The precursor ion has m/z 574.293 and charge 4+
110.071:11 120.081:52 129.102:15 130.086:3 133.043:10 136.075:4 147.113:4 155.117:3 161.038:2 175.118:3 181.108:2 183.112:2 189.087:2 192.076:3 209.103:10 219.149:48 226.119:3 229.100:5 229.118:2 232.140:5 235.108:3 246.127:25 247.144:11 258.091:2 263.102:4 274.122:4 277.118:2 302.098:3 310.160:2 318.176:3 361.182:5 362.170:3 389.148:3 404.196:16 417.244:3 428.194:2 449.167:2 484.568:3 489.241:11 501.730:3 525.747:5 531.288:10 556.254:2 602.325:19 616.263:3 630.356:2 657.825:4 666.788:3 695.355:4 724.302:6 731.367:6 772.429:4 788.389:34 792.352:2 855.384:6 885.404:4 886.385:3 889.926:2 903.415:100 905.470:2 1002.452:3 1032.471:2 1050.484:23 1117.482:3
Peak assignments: 147.11 is y1 +K, 318.18 is y3 +GN, 417.24 is y4 +V, 630.36 is y6 +NV, 772.43 is y8 +AA, 905.47 is y18²⁺, 209.10 is b2 +AH, 657.83 is b12²⁺, 484.57 is b13³⁺ +H, 889.93 is b17²⁺, 129.10 is y1-H2O, 130.09 is y1-NH3, 181.11 is a2, 110.07 is Imm-H, 120.08 is Imm-F
Possible sequences:
* AHFESLADKVTDHAAANVVGNK 90%
Monoisotopic mass: 2293.1451 Da | Intensity explained: 22% | Residues the ladder does not order: A1-H2, F3-E4, S5-D12, G20-N21

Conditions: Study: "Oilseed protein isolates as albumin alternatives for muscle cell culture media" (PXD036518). Sample details: organism: Glycine max; material: soybean protein isolate; extract: alkaline extraction, acid precipitation, soluble at pH 7.2, ultrafiltration 3 kDa. Peptides were generated by digestion with trypsin. Mass spectrometer: Orbitrap Exploris 480. Fragmentation method: HCD.